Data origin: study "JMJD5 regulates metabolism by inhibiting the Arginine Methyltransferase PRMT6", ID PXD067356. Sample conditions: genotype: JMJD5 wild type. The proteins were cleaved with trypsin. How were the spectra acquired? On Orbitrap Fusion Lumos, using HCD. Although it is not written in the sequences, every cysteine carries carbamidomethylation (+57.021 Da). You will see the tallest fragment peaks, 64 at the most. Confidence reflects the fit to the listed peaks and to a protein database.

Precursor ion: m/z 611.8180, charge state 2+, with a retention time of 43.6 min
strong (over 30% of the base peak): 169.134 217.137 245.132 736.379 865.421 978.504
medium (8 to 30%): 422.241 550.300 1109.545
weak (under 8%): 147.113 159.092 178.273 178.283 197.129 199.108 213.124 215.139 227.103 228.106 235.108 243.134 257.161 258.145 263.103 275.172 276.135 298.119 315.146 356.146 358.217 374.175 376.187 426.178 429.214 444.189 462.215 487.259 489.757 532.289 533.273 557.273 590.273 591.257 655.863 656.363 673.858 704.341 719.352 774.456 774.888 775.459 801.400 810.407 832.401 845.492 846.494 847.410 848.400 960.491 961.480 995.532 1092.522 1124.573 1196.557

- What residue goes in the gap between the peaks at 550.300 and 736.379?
  For a gap of 186.079, the match is tryptophan (W), with residue mass 186.079.

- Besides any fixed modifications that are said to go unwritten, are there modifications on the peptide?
  None.

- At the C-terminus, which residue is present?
  K, lysine.

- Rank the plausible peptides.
  LMLEWQFQK - high, 99%

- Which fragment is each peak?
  [(147.113, "y1"), (159.092, "imm W"), (215.139, "int(LE-CO)"), (217.137, "a2"), (243.134, "int(LE)"), (245.132, "b2"), (257.161, "y2-H2O"), (258.145, "y2-NH3"), (275.172, "y2"), (276.135, "int(QF)"), (315.146, "int(WQ)"), (358.217, "b3"), (374.175, "int(MLE)"), (422.241, "y3"), (426.178, "int(EWQ-H2O)"), (429.214, "int(LEW)"), (444.189, "int(EWQ)"), (462.215, "int(WQF)"), (487.259, "b4"), (489.757, "y7^2"), (532.289, "y4-H2O"), (533.273, "y4-NH3"), (550.300, "y4"), (557.273, "int(LEWQ)"), (590.273, "int(WQFQ)"), (591.257, "int(EWQF)"), (719.352, "y5-NH3"), (736.379, "y5"), (801.400, "b6"), (847.410, "y6-H2O"), (848.400, "y6-NH3"), (865.421, "y6"), (960.491, "y7-H2O"), (961.480, "y7-NH3"), (978.504, "y7"), (1092.522, "y8-NH3"), (1109.545, "y8")]

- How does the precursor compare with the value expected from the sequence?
  The m/z calculates to 611.8181, so the error is -0.1 ppm.

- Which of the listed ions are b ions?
  b2, b3, b4 and b6.